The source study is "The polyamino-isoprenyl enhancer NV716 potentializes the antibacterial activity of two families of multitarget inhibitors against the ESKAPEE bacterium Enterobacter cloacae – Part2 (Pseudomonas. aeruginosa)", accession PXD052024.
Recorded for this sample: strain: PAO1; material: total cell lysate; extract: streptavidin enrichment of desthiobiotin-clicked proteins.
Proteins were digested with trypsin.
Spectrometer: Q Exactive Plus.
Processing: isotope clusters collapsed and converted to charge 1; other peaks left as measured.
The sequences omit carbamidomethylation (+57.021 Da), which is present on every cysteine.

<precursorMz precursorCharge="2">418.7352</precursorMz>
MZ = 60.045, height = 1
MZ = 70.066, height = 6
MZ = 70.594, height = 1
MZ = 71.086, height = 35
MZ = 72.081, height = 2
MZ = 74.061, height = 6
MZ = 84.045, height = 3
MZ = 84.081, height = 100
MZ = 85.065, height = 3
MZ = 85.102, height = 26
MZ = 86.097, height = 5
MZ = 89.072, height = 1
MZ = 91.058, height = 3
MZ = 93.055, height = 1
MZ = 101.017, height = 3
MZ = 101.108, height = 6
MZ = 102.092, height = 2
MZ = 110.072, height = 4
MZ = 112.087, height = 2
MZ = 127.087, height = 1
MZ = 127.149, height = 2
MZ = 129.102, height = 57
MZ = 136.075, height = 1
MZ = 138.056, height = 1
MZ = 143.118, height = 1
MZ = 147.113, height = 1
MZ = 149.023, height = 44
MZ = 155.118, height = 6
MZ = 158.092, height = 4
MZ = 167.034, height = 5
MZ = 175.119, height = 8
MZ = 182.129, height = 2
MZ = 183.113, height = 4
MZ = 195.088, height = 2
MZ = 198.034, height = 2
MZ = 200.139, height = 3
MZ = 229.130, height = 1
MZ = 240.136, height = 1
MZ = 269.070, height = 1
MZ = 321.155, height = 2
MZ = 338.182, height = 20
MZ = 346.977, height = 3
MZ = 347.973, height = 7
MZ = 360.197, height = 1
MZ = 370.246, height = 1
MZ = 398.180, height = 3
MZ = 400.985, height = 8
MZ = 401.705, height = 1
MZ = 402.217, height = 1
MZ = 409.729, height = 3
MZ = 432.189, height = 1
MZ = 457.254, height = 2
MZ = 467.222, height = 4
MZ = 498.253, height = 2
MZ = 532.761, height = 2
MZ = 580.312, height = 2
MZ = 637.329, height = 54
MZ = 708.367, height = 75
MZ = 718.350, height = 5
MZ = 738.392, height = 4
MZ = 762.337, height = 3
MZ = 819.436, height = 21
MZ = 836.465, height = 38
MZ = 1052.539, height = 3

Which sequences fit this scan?
KAGIEYR
Assignment confidence: 99%
Other possibilities: none

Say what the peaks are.
84.045,imm. E-H2O
84.081,imm. K-NH3
86.097,imm. L/I
101.108,a1
112.087,imm. R-NH3
136.075,imm. Y
158.092,y1-NH3
175.119,y1
182.129,b2-H2O
183.113,b2-NH3
200.139,b2
240.136,b3-NH3
321.155,y2-NH3
338.182,y2
370.246,b4
409.729,precursor-H2O²⁺
467.222,y3
580.312,y4
637.329,y5
708.367,y6
836.465,precursor

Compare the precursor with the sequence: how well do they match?
Computed m/z 418.7349, giving +0.8 ppm error.

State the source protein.
Carbamate kinase (arcC, P13982), residues 304 to 310.

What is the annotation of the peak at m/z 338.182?
m/z 338.182 is identified as y2, representing the last 2 residues (YR), charge 1+.

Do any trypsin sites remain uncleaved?
1, after K1.